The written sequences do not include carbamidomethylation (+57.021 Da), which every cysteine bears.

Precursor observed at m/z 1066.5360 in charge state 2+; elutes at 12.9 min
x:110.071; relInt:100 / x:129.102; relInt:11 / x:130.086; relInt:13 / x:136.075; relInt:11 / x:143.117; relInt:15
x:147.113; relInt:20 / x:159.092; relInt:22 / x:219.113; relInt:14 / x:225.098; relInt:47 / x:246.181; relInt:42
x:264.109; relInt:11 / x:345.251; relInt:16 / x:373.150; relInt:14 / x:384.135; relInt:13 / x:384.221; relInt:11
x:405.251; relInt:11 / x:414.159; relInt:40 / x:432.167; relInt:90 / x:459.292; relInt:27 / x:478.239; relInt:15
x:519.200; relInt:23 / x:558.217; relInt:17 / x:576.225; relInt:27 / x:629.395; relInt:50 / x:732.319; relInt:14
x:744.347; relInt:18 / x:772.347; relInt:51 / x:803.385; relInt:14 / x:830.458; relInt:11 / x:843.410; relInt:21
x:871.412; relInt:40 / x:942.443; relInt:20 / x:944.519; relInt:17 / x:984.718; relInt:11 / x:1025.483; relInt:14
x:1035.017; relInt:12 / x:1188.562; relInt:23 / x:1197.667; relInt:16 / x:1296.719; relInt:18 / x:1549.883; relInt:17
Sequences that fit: {"YMHSGPVVAM(+15.99)VWEGLNVVK": "high, 99%"}
Formula: C97H150N24O26S2
Theoretical neutral mass: 2131.0595 Da
Error: -0.9 ppm
Share of listed intensity explained: 82%
Bond coverage: 12 of 18
Neutral mass: 2131.057 Da
Order taken from the database: Y1-H3, P6-V7, M10-V11, W12-E13, G14-L15
Annotation: 110.071 = immonium H, 129.102 = y_1-H2O, 130.086 = y_1-NH3, 136.075 = immonium Y, 147.113 = y_1, 159.092 = immonium W, 225.098 = HS internal, 246.181 = y_2, 345.251 = y_3, 373.150 = WEG internal, 384.221 = GLNV internal, 414.159 = b_3-H2O, 432.167 = b_3, 459.292 = y_4, 519.200 = b_4, 558.217 = b_5-H2O, 576.225 = b_5, 629.395 = y_6, 744.347 = a_7, 772.347 = b_7, 871.412 = b_8, 942.443 = b_9, 944.519 = y_8, 1025.483 = b_10-CH4SO, 1188.562 = b_11, 1197.667 = y_11-CH4SO, 1549.883 = y_15-CH4SO

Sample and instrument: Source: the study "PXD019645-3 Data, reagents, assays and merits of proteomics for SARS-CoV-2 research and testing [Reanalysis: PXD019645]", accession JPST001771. Sample conditions: material: cells. Proteolytic enzyme: trypsin. Instrument = Orbitrap Fusion Lumos.